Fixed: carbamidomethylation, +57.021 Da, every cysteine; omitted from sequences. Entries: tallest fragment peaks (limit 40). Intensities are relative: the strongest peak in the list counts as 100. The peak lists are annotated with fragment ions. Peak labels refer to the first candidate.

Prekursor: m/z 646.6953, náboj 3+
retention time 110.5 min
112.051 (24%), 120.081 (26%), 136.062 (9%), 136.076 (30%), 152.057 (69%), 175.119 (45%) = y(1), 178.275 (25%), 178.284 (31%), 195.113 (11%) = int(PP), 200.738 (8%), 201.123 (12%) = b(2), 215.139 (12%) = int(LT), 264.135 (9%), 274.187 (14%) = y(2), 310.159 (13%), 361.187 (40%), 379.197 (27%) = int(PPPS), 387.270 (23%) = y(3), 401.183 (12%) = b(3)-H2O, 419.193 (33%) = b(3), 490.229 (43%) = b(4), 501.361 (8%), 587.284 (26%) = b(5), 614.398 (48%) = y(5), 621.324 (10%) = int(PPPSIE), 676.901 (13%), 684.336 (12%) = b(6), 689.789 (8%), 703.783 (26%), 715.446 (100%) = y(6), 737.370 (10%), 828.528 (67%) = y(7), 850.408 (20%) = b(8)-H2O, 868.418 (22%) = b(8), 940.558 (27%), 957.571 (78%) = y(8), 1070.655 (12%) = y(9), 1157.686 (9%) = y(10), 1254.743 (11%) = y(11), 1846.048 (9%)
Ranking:
1) VTW[Dioxidation]APPPSIELTNLLVR | 90%
Modified residues: dioxidation on W3
Mass error: +1.0 ppm
Matched intensity: 63%
Protein: Fibronectin (Fn1, P11276)
Residues: 1375-1391
Neutral mass: 1937.064 Da
Residues whose order the peaks leave open: V1-T2, N13-L14

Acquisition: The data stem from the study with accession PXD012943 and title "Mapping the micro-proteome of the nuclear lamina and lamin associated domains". Organism(s): Mus musculus. Protein cleavage by trypsin. Note that the data were acquired on LTQ Orbitrap with HCD fragmentation.